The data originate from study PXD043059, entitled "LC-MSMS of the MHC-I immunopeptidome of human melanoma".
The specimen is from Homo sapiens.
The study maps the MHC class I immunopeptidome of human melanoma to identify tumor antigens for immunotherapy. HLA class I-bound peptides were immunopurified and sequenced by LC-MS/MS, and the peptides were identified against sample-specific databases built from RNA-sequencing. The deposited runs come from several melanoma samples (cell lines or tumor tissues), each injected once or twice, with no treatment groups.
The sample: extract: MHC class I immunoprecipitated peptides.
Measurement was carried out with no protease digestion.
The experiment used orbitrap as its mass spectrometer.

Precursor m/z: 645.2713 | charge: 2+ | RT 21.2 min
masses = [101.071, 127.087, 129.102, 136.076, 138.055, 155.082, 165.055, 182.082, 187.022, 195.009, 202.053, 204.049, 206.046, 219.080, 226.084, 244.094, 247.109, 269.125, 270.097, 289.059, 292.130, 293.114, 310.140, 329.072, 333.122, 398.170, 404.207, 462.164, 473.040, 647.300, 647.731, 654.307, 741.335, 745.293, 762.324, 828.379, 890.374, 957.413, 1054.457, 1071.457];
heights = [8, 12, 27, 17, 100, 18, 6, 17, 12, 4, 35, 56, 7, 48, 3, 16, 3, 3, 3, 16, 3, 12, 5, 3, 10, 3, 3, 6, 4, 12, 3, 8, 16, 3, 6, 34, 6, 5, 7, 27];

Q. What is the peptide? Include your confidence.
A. AM(ox)NESSKTDQY (confidence 0.99)

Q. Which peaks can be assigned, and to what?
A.
  182.082 y1
  310.140 y2
  654.307 y5
  741.335 y6
  828.379 y7
  957.413 y8
  1071.457 y9
  219.080 b2
  333.122 b3
  462.164 b4
  292.130 y2-H2O
  293.114 y2-NH3
  155.082 b2-CH4SO
  269.125 b3-CH4SO
  101.071 Q immonium
  136.076 Y immonium

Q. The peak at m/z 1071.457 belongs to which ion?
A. m/z 1071.457 represents y9, namely the last 9 residues (NESSKTDQY), charge 1+.